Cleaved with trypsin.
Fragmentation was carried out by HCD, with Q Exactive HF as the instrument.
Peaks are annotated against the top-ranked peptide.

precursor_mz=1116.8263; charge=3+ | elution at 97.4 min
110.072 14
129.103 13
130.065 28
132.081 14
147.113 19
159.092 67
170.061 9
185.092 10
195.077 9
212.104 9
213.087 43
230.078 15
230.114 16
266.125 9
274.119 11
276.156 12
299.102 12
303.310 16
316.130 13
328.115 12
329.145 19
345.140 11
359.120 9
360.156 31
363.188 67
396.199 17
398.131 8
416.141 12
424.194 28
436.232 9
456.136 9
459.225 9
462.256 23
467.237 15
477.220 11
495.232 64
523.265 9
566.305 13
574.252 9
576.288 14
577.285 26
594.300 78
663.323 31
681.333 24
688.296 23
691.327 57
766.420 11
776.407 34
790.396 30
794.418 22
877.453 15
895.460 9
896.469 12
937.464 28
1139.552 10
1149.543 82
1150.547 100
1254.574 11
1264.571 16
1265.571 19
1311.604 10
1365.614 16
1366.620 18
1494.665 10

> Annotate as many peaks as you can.
y1 147.113, y2 276.156, y3 363.188, y4 462.256, y5 577.285, y6 691.327, y7 790.396, y8 937.464, y10 1149.543, y11 1264.571, y12 1365.614, y13 1494.665, b3 230.114, b5 424.194, b6 495.232, b7 594.300, b8 681.333, b9 794.418, b10 895.460, y1-H2O 129.103, b3-H2O 212.104, b6-H2O 477.220, b7-H2O 576.288, b8-H2O 663.323, b9-H2O 776.407, b10-H2O 877.453, a5 396.199, a6 467.237, a7 566.305, a9 766.420, internal-DP-CO 185.092, internal-DP 213.087, internal-ND 230.078, internal-AGH 266.125, internal-WE 316.130, internal-DPD 328.115, internal-VND 329.145, internal-TQD 345.140, internal-QDD 359.120, internal-PDF 360.156, internal-QDDG 416.141, internal-PDFV 459.225, internal-PDFVND 688.296, imm(H) 110.072, imm(W) 159.092, y10 isotope 1150.547, y11 isotope 1265.571, y12 isotope 1366.620

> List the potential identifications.
1) ASAGHAVSITQDDGGADDWETDPDFVNDVSEK, probability 99%